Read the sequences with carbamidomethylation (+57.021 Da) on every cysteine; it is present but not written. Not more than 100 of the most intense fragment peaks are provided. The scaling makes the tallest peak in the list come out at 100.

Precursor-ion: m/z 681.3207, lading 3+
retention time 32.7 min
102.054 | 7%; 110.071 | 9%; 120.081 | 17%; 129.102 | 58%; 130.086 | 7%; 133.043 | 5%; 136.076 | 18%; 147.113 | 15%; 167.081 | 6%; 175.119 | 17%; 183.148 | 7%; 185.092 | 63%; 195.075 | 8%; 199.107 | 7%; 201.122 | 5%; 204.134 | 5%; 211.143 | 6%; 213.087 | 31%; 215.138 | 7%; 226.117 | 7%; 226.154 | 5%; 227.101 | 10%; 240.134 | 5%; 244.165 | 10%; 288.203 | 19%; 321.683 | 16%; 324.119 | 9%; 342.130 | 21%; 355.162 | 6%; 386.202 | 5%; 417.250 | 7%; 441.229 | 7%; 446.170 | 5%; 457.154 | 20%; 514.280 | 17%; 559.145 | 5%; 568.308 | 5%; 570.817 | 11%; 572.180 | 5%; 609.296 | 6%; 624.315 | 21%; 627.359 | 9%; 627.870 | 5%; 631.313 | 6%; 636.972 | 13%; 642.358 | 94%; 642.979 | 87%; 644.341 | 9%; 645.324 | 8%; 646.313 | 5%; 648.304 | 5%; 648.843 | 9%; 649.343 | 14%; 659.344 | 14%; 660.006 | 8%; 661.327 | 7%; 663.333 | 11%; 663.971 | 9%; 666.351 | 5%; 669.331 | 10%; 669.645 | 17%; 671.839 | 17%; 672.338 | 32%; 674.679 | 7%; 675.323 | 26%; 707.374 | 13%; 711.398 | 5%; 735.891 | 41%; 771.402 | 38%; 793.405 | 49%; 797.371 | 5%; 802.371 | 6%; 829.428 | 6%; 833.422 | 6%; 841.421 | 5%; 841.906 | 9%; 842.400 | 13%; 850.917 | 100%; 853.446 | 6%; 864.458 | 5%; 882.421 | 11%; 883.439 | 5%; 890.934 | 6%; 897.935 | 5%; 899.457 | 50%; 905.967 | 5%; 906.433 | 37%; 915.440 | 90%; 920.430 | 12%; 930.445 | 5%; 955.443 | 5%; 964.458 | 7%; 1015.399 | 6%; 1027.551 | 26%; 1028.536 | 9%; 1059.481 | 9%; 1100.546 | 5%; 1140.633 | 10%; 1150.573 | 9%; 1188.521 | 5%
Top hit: DPEDDGCLLKQEPQELR (near certain, 99%)
Elemental formula: C84H136N24O33S
Calculated mass: 2040.9422 Da
Mass error: -1.0 ppm
Share of listed intensity explained: 65%
Cleavages seen: 15 of 16
Observed mass: 2040.940 Da
What each peak is: 102.054 imm. E; 133.043 imm. C(cam); 175.119 y1; 185.092 a2; 195.075 b2-H2O; 199.107 int PE-CO; 213.087 b2; 226.117 int PQ; 227.101 int PE; 288.203 y2; 321.683 y5 2+; 324.119 b3-H2O; 342.130 b3; 355.162 int QEP; 386.202 y6 2+; 417.250 y3; 441.229 y7-H2O 2+; 446.170 int DGCL; 457.154 b4; 514.280 y8 2+; 570.817 y9 2+; 572.180 b5; 627.359 y10 2+; 642.358 y5; 642.979 y16 3+; 675.323 precursor-H2O 3+; 707.374 y11 2+; 735.891 y12 2+; 771.402 y6; 793.405 y13 2+; 841.906 y14-H2O 2+; 842.400 y14-NH3 2+; 850.917 y14 2+; 882.421 y7-NH3; 899.457 y7; 906.433 y15-H2O 2+; 915.440 y15 2+; 955.443 y16-NH3 2+; 1015.399 b9; 1027.551 y8; 1140.633 y9

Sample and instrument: Sample conditions: run type: standard. How were the ions fragmented? By HCD. These are synthetic peptides, not a digest.